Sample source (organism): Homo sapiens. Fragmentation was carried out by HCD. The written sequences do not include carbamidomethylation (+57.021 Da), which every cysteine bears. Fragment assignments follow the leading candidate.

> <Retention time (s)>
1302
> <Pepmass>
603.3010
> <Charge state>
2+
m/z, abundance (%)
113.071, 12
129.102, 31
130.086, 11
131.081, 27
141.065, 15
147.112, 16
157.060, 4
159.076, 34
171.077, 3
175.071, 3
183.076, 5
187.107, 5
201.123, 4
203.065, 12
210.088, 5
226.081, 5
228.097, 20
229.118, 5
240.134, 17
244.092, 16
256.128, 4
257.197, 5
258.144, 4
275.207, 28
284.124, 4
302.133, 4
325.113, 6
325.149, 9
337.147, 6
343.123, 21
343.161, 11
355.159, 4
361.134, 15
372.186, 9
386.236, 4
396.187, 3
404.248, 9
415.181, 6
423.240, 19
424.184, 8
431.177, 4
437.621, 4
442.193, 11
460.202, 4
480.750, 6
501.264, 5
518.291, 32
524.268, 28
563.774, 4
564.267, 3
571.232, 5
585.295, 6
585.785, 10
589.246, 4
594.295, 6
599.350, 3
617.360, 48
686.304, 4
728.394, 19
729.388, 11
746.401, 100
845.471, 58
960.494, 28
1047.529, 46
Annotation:
147.112,y1 +K
275.207,y2 +K
404.248,y3 +E
518.291,y4 +N
617.360,y5 +V
746.401,y6 +E
845.471,y7 +V
423.240,y7(2+)
960.494,y8 +D
480.750,y8(2+)
1047.529,y9 +S
524.268,y9(2+)
159.076,b2 +GT
361.134,b4 +SD
460.202,b5 +V
589.246,b6 +E
129.102,y1-H2O
130.086,y1-NH3
257.197,y2-H2O
386.236,y3-H2O
501.264,y4-NH3
599.350,y5-H2O
728.394,y6-H2O
141.065,b2-H2O
228.097,b3-H2O
343.123,b4-H2O
442.193,b5-H2O
571.232,b6-H2O
131.081,a2
594.295,parent-H2O(2+)
175.071,int(SD-CO)
201.123,int(VE-CO)
203.065,int(SD)
226.081,int(NE-H2O)
229.118,int(VE)
240.134,int(EK-H2O)
244.092,int(NE)
258.144,int(EK)
284.124,int(SDV-H2O)
302.133,int(SDV)
325.149,int(EVN-H2O)
343.161,int(EVN)
372.186,int(NEK)
431.177,int(SDVE)
Call: GTSDVEVNEKK, very strong, 99%
Calculated mass: 1204.5935 Da
Mass error: -5.1 ppm
Share of listed intensity explained: 87%
Backbone bonds with an ion: 9 of 10
Protein: 60 kDa heat shock protein, mitochondrial (HSPD1, P10809)
Residues: 408-418